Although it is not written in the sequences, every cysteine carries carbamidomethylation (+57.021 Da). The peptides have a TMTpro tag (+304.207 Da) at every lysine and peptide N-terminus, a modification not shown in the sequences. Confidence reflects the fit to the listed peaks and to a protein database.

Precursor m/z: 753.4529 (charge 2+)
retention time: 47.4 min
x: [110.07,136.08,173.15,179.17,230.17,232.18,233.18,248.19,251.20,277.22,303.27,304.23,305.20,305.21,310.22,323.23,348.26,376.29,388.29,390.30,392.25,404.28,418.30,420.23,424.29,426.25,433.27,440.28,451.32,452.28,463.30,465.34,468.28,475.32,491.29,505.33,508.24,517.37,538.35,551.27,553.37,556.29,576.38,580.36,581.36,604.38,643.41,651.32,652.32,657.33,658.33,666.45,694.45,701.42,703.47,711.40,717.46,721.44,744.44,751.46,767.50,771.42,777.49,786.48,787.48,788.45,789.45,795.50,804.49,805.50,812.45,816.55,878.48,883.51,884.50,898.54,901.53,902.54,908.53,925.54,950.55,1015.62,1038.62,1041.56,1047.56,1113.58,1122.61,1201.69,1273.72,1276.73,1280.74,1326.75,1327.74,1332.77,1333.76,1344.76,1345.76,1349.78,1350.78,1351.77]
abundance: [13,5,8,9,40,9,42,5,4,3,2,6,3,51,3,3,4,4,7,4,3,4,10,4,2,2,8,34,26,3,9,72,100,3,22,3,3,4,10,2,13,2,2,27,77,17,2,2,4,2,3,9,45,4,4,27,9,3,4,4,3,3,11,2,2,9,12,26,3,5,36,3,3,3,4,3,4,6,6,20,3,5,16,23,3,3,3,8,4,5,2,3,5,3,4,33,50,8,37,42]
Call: no peptide assigned

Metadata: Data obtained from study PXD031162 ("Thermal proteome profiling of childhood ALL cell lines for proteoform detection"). Sample source (organism): Homo sapiens. The digest was prepared with trypsin. MS2 spectra: HCD, acquired on Q Exactive HF.